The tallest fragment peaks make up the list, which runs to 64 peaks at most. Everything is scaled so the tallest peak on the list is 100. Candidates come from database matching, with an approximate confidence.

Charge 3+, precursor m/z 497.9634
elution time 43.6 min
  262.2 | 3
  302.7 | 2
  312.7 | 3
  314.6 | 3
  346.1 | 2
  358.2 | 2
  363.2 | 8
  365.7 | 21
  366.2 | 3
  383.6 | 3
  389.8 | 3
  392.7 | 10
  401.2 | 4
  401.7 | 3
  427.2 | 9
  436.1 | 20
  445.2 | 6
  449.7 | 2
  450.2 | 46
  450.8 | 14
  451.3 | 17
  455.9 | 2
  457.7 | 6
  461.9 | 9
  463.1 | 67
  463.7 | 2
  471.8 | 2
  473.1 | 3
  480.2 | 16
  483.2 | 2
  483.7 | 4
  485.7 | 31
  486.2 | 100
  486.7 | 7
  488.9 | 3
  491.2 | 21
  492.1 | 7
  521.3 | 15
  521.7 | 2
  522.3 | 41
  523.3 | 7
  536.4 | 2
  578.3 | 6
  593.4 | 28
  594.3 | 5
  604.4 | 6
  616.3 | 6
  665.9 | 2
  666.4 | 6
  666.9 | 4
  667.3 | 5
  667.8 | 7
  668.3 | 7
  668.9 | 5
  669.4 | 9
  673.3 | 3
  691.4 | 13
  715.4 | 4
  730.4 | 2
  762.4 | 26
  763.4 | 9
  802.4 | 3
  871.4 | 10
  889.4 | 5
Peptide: (+304.21)-GSEIAHAAK(+304.21) (prob. 99%)
Molecular formula: C53[13C]14H112N14[15N]4O19; Calculated monoisotopic mass: 1490.8702 Da; Mass error: -1.2 ppm; Matched intensity: 49%; Protein match: Alpha-mannosidase (KY5_7387, A0A291QLT5); Location: 438-446; Organism: Streptomyces formicae; Precursor neutral mass: 1490.868 Da; Order not fixed by the main ion series: G1-E3
Fragment assignments:
  262.2 | 3 ?
  302.7 | 2 ?
  312.7 | 3 ?
  314.6 | 3 ?
  346.1 | 2 ?
  358.2 | 2 ?
  363.2 | 8 ?
  365.7 | 21 y(4)++
  366.2 | 3 ?
  383.6 | 3 ?
  389.8 | 3 ?
  392.7 | 10 ?
  401.2 | 4 y(5)++
  401.7 | 3 ?
  427.2 | 9 ?
  436.1 | 20 ?
  445.2 | 6 ?
  449.7 | 2 ?
  450.2 | 46 b(6)++
  450.8 | 14 ?
  451.3 | 17 y(1)
  455.9 | 2 ?
  457.7 | 6 y(6)++
  461.9 | 9 ?
  463.1 | 67 ?
  463.7 | 2 ?
  471.8 | 2 ?
  473.1 | 3 ?
  480.2 | 16 ?
  483.2 | 2 ?
  483.7 | 4 ?
  485.7 | 31 ?
  486.2 | 100 b(7)++
  486.7 | 7 ?
  488.9 | 3 ?
  491.2 | 21 ?
  492.1 | 7 ?
  521.3 | 15 b(8)++
  521.7 | 2 ?
  522.3 | 41 y(2)
  523.3 | 7 y(2) isotope
  536.4 | 2 ?
  578.3 | 6 b(3)
  593.4 | 28 y(3)
  594.3 | 5 y(3) isotope
  604.4 | 6 ?
  616.3 | 6 ?
  665.9 | 2 ?
  666.4 | 6 ?
  666.9 | 4 ?
  667.3 | 5 ?
  667.8 | 7 ?
  668.3 | 7 ?
  668.9 | 5 ?
  669.4 | 9 ?
  673.3 | 3 ?
  691.4 | 13 b(4)
  715.4 | 4 ?
  730.4 | 2 y(4)
  762.4 | 26 b(5)
  763.4 | 9 b(5) isotope
  802.4 | 3 ?
  871.4 | 10 ?
  889.4 | 5 ?

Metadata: Origin (species): Streptomyces formicae. The sample was digested using trypsin. The mass spectrometer used was Orbitrap Eclipse, with CID as the fragmentation method. Fragment m/z values are accurate only to about 0.5.